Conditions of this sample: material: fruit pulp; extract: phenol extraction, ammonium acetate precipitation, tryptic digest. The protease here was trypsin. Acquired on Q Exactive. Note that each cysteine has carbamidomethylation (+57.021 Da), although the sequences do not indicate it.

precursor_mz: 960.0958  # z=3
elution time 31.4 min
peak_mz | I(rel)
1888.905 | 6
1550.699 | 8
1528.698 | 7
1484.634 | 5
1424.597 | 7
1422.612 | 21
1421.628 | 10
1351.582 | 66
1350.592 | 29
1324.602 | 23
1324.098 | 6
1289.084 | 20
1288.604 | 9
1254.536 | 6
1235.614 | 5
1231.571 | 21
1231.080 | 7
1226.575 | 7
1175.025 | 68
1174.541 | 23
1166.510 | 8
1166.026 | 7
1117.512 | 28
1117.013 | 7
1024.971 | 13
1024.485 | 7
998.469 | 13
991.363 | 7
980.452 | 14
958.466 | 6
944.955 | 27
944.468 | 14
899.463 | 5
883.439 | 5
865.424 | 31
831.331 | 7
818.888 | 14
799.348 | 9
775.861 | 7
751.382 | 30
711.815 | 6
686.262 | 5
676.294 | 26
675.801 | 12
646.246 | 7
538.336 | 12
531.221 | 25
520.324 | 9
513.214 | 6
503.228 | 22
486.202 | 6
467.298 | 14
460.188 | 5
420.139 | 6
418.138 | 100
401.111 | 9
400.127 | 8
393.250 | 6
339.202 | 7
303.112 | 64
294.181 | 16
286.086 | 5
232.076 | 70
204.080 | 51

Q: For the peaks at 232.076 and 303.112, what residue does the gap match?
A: The distance between the peaks is 71.036, which fits the residue mass of alanine (A), 71.037.

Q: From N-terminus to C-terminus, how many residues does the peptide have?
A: Residue count: 27.

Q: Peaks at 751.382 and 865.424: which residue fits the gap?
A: Gap: 114.042 | Match: asparagine (N) | Residue mass: 114.043

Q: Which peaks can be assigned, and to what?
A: 204.080 = a2, 232.076 = b2, 294.181 = y2, 303.112 = b3, 339.202 = int PGAL, 393.250 = y3, 400.127 = b4-H2O, 418.138 = b4, 467.298 = int PGALK, 503.228 = a5, 513.214 = b5-H2O, 531.221 = b5, 538.336 = int PGALKA, 676.294 = y12^2, 711.815 = y13^2, 751.382 = y6, 775.861 = y14^2, 865.424 = y7, 944.955 = y18^2, 980.452 = y8, 1024.971 = y19^2, 1117.512 = y21^2, 1166.026 = y22-NH3^2, 1174.541 = y22^2, 1231.080 = y23^2, 1254.536 = y11, 1288.604 = y24^2, 1324.098 = y25^2, 1351.582 = y12, 1422.612 = y13, 1550.699 = y14, 1888.905 = y18

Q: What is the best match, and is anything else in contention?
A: CAADINGQCPGALKAPGGCN[Deamidated]NPCTVFK
Confidence: 0.95

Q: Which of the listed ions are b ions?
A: b2, b3, b4 and b5.

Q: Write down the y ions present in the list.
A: y2, y3, y6, y7, y8, y11, y12, y13, y14, y18, y19, y21, y22, y23, y24 and y25.

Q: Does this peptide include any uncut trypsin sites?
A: Count: 1. Location: after K14.

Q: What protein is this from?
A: (wild Malaysian banana) hypothetical protein (GSMUA_179380.1, A0A804JN51, Musa acuminata), residues 147 to 173.